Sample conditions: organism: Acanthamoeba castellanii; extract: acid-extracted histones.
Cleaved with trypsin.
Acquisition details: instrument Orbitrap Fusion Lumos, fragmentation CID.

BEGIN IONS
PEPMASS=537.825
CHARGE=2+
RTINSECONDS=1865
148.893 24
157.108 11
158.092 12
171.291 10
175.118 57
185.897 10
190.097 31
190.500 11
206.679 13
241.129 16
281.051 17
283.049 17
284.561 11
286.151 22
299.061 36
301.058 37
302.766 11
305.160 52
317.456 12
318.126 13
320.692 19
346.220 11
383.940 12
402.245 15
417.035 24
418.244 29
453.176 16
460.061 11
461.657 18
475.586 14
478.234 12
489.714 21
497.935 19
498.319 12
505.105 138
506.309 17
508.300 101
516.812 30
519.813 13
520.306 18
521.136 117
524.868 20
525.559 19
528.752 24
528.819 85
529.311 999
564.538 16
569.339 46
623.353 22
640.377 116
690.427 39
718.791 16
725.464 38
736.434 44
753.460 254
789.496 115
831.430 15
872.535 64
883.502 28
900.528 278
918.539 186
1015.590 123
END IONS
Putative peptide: REVK[Propionyl]ALFR [0.90]
Modified residues: propionylation on K4 | Elemental formula: C49H83N15O12 | Monoisotopic mass: 1073.6346 Da | Explained intensity: 70% | Bonds covered: 7 of 7 | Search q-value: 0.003 | From protein: 30S ribosomal protein S24e (rps24e, A0A060HRP0) | Protein positions: 20-27 | Neutral mass: 1073.635 Da | Residues the ladder does not order: none
Labelled peaks:
| m/z | ion |
|---|---|
| 157.108 | y1-H2O |
| 158.092 | y1-NH3 |
| 175.118 | y1 |
| 286.151 | b2 |
| 305.160 | y2-NH3 |
| 320.692 | b5 2+ |
| 418.244 | y3-NH3 |
| 506.309 | y4 |
| 528.819 | p-H2O 2+ |
| 529.311 | p-NH3 2+ |
| 569.339 | b4 |
| 623.353 | b5-NH3 |
| 640.377 | b5 |
| 690.427 | y5 |
| 725.464 | a6 |
| 736.434 | b6-NH3 |
| 753.460 | b6 |
| 789.496 | y6 |
| 872.535 | a7 |
| 883.502 | b7-NH3 |
| 900.528 | b7 |
| 918.539 | y7 |